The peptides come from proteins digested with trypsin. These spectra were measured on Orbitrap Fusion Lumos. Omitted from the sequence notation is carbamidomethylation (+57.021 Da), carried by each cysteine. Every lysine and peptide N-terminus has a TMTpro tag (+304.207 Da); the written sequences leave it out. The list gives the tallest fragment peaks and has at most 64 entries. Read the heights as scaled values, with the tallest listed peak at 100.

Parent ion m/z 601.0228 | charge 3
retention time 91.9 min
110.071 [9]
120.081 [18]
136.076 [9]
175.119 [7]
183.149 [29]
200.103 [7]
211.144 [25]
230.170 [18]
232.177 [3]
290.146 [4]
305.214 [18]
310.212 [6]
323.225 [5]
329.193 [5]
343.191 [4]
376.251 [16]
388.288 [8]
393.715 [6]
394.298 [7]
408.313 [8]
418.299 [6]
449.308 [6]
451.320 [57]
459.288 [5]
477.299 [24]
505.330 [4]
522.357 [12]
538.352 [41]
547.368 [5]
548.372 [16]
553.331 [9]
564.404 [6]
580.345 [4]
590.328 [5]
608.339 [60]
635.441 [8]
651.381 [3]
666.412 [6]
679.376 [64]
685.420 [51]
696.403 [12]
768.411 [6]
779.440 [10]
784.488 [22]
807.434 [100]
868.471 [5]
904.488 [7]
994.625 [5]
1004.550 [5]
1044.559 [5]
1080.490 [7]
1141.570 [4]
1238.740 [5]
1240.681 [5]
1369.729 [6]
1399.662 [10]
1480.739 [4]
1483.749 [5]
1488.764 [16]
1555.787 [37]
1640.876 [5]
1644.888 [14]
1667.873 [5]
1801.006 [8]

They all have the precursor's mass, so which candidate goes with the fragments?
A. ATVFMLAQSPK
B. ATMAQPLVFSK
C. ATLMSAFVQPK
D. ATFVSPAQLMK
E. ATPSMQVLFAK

Answer: B

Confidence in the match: 99%
Fragment matches: 120.081 immonium F | 183.149 int PL-CO | 200.103 int AQ | 211.144 int PL | 305.214 tag ion | 310.212 int PLV | 376.251 b(1) | 449.308 a(2) | 451.320 y(1) | 459.288 b(2)-H2O | 477.299 b(2) | 538.352 y(2) | 553.331 y(7)-NH3^2 | 580.345 a(3) | 590.328 b(3)-H2O | 608.339 b(3) | 651.381 a(4) | 679.376 b(4) | 685.420 y(3) | 779.440 a(5) | 784.488 y(4) | 807.434 b(5) | 904.488 b(6) | 994.625 y(6)